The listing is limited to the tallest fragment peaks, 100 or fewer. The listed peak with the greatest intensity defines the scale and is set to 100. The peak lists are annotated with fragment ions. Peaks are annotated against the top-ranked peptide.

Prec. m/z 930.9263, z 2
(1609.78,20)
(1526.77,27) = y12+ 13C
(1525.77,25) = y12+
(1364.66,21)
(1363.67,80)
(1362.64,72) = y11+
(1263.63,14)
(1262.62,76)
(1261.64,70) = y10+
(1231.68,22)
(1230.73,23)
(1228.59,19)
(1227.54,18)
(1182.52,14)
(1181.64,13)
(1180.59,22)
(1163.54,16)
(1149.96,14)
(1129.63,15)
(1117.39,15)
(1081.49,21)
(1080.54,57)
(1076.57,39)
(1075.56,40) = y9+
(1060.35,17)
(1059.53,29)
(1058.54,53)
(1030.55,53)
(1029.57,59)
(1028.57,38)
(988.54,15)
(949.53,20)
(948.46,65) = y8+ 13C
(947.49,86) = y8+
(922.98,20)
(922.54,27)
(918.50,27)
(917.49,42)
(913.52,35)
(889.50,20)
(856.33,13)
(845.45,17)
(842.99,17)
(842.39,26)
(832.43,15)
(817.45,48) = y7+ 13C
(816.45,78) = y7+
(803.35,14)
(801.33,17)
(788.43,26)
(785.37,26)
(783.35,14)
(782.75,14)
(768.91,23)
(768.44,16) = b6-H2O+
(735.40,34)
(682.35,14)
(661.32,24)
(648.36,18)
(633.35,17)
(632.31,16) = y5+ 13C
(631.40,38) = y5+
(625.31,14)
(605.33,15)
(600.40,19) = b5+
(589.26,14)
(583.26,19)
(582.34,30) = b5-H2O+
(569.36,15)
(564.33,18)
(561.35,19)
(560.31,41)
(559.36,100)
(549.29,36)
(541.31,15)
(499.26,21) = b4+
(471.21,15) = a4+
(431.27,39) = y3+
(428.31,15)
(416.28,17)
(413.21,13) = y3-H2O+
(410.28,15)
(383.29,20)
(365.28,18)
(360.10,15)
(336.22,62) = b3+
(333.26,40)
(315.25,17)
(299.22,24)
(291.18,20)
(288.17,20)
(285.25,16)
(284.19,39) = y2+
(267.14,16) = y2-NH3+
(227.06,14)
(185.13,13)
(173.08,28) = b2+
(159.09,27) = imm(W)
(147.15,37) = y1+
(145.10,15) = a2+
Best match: TAYYTWQMGQAEFHK (secure, 99%)
Elemental formula: C86H117N21O24S
Monoisotopic mass: 1859.8301 Da
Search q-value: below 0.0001
Source protein: Secreted periplasmic Zn-dependent protease (Nmar_1638, A9A1L9)
Position in protein: 208-222
Organism: Nitrosopumilus maritimus
Observed mass: 1859.838 Da
Order not shown by the fragments: T1-A2, G9-Q10, A11-E12

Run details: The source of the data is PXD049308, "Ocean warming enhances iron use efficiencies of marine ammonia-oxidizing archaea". This sample is of Nitrosopumilus maritimus SCM1 origin. Sample conditions: strain: SCM1; material: whole cells; medium: trace metal clean medium with 1 mM ammonia. The protein sample was treated with trypsin for digestion. The data come from Orbitrap Fusion. Expect fragment mass errors of up to 0.5 m/z.